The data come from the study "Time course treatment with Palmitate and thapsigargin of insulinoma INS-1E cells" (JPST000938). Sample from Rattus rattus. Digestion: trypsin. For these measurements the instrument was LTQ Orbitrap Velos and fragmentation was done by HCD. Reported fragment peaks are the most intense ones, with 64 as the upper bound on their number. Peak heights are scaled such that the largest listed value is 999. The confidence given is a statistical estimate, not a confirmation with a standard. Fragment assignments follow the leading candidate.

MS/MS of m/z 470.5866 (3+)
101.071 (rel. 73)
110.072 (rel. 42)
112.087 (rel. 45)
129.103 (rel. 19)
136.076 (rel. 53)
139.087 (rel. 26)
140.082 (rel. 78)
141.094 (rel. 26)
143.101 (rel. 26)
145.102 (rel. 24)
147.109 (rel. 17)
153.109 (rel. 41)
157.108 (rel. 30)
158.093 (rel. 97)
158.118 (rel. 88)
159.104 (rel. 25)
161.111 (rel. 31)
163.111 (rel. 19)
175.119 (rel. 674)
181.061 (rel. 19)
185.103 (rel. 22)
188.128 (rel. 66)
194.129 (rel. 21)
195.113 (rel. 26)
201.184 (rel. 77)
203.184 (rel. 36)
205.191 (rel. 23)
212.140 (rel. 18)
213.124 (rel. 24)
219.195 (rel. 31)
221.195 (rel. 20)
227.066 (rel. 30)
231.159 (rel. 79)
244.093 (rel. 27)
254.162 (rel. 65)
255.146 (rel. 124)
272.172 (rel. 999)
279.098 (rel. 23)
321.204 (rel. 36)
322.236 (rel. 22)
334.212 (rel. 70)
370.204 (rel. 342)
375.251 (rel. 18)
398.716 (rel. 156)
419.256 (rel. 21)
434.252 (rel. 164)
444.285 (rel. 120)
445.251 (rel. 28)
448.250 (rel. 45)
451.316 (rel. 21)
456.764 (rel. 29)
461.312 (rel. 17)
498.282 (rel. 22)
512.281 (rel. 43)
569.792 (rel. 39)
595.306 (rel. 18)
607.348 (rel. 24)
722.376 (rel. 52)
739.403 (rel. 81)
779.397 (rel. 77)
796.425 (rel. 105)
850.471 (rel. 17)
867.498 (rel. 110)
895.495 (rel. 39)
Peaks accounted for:
y1	175.119
y2	272.172
b1	461.312
b1²⁺	231.159
b3	739.403
b3²⁺	370.204
b4	796.425
b4²⁺	398.716
b5	895.495
b5²⁺	448.250
b6²⁺	512.281
b7²⁺	569.792
y1-H2O	157.108
y1-NH3	158.093
y2-H2O	254.162
y2-NH3	255.146
b2-NH3	607.348
b3-NH3	722.376
b4-NH3	779.397
a5	867.498
QD internal	244.093
YD internal	279.098
imm(Q)	101.071
imm(R-NH3)	112.087
imm(Y)	136.076
Ranking:
* [+304.2054]-RYDGVQDPR - almost certain
Elemental formula: C53[13C]7H96N19[15N]O19
Error: +1.0 ppm
Share of listed intensity explained: 70%
Bond coverage: 7 of 8
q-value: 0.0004
Order not shown by the fragments: Y2-D3